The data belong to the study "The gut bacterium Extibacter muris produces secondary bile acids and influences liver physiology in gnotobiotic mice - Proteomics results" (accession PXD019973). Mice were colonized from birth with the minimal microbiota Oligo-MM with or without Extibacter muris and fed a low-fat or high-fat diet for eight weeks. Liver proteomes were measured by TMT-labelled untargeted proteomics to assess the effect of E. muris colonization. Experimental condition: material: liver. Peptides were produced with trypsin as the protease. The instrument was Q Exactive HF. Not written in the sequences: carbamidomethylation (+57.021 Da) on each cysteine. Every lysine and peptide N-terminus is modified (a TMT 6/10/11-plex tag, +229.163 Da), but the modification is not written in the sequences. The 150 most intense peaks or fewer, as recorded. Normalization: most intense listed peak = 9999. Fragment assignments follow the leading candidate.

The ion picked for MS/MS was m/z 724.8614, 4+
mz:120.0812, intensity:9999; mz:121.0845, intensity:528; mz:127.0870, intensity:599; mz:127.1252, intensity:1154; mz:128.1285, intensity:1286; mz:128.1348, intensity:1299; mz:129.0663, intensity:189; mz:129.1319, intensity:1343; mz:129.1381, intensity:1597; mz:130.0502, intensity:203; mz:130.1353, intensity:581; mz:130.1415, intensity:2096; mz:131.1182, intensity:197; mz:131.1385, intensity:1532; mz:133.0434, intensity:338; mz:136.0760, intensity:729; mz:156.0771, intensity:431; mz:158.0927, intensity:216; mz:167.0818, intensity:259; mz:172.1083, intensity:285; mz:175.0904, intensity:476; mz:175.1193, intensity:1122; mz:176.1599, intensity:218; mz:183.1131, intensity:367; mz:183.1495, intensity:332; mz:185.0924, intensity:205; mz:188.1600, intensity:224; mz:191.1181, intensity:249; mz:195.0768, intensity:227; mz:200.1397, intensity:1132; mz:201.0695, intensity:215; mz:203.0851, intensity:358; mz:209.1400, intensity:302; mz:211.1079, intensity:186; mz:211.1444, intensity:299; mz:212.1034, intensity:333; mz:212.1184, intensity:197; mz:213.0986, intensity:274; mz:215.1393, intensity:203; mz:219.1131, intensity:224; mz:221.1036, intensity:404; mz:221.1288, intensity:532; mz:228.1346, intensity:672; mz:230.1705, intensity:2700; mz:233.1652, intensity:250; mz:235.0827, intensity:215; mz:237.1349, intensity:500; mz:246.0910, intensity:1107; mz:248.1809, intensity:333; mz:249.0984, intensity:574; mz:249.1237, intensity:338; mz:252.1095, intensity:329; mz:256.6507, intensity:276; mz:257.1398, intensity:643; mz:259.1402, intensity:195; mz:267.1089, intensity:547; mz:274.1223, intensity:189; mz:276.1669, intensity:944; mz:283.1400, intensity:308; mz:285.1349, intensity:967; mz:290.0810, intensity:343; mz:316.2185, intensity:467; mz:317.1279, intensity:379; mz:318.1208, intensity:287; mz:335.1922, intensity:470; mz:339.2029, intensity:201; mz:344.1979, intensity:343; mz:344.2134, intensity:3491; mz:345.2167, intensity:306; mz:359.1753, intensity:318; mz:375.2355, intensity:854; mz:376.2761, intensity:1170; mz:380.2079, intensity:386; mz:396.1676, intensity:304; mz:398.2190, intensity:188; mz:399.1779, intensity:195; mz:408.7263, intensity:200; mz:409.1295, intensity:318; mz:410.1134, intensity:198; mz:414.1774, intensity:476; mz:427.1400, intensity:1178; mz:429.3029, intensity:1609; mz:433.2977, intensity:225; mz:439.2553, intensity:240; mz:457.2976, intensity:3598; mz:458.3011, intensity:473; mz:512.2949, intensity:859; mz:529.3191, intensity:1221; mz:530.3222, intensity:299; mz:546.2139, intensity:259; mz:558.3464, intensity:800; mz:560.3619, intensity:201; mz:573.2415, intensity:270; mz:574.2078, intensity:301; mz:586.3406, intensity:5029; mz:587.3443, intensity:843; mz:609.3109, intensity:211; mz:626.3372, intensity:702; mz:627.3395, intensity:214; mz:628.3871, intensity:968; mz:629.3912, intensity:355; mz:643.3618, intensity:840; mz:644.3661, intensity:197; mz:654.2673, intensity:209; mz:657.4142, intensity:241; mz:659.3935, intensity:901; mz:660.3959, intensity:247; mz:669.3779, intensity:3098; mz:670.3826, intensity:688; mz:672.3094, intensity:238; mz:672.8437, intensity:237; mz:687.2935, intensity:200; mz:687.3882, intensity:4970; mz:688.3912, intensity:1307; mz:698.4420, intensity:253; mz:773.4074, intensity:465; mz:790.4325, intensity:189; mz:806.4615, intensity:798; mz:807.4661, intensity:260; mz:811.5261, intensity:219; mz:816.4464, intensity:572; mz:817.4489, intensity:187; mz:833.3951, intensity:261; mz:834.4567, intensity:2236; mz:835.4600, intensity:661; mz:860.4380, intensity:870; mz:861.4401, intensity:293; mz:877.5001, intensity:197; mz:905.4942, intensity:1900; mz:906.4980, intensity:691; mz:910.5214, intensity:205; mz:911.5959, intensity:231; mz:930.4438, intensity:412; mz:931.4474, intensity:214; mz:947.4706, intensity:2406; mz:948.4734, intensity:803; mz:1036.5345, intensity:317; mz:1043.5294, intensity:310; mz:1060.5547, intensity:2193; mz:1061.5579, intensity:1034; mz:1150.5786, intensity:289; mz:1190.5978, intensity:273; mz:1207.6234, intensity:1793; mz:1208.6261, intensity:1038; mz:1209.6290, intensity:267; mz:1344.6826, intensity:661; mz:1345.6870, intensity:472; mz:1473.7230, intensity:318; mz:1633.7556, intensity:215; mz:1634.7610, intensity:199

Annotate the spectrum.
immonium F = 120.0812 | immonium F 13C = 121.0845 | reporter = 127.1252 | reporter = 128.1285 | reporter = 128.1348 | reporter = 129.1319 | reporter = 129.1381 | reporter = 130.1353 | reporter = 130.1415 | reporter = 131.1385 | immonium C(cam) = 133.0434 | y1-NH3 = 158.0927 | internal-AM-CO = 175.0904 | y1 = 175.1193 | internal-FA-CO = 191.1181 | internal-NI-CO = 200.1397 | internal-AM = 203.0851 | internal-HV-CO = 209.1400 | internal-FA = 219.1131 | internal-TF-CO = 221.1288 | internal-NI = 228.1346 | intact tag = 230.1705 | internal-HV = 237.1349 | internal-MN = 246.0910 | internal-EH-H2O = 249.0984 | internal-TF = 249.1237 | internal-NH = 252.1095 | y4 2+ = 256.6507 | internal-HF-CO = 257.1398 | y2-NH3 = 259.1402 | internal-EH = 267.1089 | internal-IC = 274.1223 | y2 = 276.1669 | internal-HF = 285.1349 | internal-CE = 290.0810 | a1 = 316.2185 | internal-AMN = 317.1279 | b1 = 344.2134 | b1 13C = 345.2167 | internal-MNI = 359.1753 | y3 = 375.2355 | internal-EHF-H2O = 396.1676 | internal-HFL = 398.2190 | internal-FNH = 399.1779 | internal-CEH-H2O = 409.1295 | internal-EHF = 414.1774 | internal-CEH = 427.1400 | a2 = 429.3029 | b2 = 457.2976 | b2 13C = 458.3011 | y4 = 512.2949 | a3 = 558.3464 | internal-CEHF = 574.2078 | b3 = 586.3406 | b3 13C = 587.3443 | y5-NH3 = 609.3109 | y5 = 626.3372 | y5 13C = 627.3395 | a4 = 659.3935 | a4 13C = 660.3959 | b4-H2O = 669.3779 | b4-H2O 13C = 670.3826 | y11 2+ = 672.8437 | b4 = 687.3882 | b4 13C = 688.3912 | y6 = 773.4074 | a5 = 806.4615 | a5 13C = 807.4661 | b5-H2O = 816.4464 | b5-H2O 13C = 817.4489 | b5 = 834.4567 | b5 13C = 835.4600 | y7 = 860.4380 | y7 13C = 861.4401 | a6 = 877.5001 | b6 = 905.4942 | b6 13C = 906.4980 | y8-NH3 = 930.4438 | y8-NH3 13C = 931.4474 | y8 = 947.4706 | y8 13C = 948.4734 | b7 = 1036.5345 | y9-NH3 = 1043.5294 | y9 = 1060.5547 | y9 13C = 1061.5579 | b8 = 1150.5786 | y10-NH3 = 1190.5978 | y10 = 1207.6234 | y10 13C = 1208.6261 | y10 13C2 = 1209.6290 | y11 = 1344.6826 | y11 13C = 1345.6870 | y12 = 1473.7230 | y13 = 1633.7556 | y13 13C = 1634.7610

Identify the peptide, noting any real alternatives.
NIETFAMNICEHFLSSFNHVTR
Match probability: 90%

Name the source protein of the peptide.
Uricase (Uox, P25688), residues 86 to 107.

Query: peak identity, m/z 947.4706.
At m/z 947.4706 the ion is y8, which denotes the last 8 residues (SSFNHVTR), charge 1+.